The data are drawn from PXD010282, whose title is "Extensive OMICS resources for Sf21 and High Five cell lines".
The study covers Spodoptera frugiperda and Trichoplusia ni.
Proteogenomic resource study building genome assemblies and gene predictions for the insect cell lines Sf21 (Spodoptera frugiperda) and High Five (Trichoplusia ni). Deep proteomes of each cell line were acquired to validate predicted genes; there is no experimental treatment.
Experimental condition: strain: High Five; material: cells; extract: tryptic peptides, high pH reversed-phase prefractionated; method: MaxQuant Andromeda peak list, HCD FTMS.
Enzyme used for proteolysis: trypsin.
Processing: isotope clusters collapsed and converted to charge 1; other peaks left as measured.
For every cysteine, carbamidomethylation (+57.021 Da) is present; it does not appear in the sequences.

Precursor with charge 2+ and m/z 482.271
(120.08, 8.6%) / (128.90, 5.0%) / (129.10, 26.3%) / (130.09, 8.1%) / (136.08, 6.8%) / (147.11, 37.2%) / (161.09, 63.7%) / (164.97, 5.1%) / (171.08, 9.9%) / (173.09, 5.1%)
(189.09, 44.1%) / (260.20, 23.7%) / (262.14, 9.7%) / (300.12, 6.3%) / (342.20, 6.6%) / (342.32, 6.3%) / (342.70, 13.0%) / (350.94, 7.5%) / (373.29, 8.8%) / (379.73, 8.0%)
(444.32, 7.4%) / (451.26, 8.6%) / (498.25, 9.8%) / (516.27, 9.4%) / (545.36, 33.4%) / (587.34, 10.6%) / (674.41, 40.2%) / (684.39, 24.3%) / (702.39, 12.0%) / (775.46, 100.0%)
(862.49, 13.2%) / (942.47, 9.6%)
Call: TSTETALIK
Certainty: 99%
Alternatives: none
Modifications: none
Calculated mass: 962.5284 Da
Cleavages seen: 8 of 8
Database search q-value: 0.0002
Species: Trichoplusia ni
Measured neutral mass: 962.527 Da
Order not fixed by the main ion series: none
Fragment annotation: 129.10 y1-H2O; 130.09 y1-NH3; 147.11 y1; 161.09 a2; 171.08 b2-H2O; 173.09 internal TA; 189.09 b2; 260.20 y2; 262.14 a3; 373.29 y3; 444.32 y4; 545.36 y5; 674.41 y6; 775.46 y7; 862.49 y8